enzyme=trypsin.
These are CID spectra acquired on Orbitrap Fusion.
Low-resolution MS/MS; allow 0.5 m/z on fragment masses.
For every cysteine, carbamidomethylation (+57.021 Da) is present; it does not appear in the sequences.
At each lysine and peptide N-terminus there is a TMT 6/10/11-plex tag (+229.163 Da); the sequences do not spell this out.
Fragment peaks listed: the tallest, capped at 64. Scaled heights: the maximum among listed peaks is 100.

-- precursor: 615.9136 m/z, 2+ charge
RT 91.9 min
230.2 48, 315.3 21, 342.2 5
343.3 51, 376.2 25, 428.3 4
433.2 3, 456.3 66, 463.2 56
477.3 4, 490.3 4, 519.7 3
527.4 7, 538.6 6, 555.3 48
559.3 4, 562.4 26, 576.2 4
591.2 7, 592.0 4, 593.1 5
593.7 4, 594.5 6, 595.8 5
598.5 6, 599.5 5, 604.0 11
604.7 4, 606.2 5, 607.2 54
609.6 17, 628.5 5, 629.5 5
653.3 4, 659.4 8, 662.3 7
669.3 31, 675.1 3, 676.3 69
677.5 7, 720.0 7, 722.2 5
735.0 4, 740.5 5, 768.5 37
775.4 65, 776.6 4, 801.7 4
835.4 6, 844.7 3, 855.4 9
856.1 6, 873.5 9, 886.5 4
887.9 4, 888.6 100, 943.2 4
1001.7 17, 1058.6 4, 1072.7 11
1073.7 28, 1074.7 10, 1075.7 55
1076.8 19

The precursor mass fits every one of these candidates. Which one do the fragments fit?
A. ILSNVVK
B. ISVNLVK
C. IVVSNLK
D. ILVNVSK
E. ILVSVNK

The peptide is ILVNVSK (D). Matches among the b and y ions: 6 for A, 5 for B, 5 for C, 12 for D and 9 for E.

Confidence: secure, 99%
Interpreted peaks: 376.2 is y1; 463.2 is y2; 562.4 is y3; 676.3 is y4; 775.4 is y5; 888.6 is y6; 343.3 is b1; 456.3 is b2; 555.3 is b3; 669.3 is b4; 768.5 is b5; 855.4 is b6; 659.4 is y4-17; 315.3 is a1; 428.3 is a2; 527.4 is a3; 607.2 is precursor-18(2+); 677.5 is y4 13C; 776.6 is y5 13C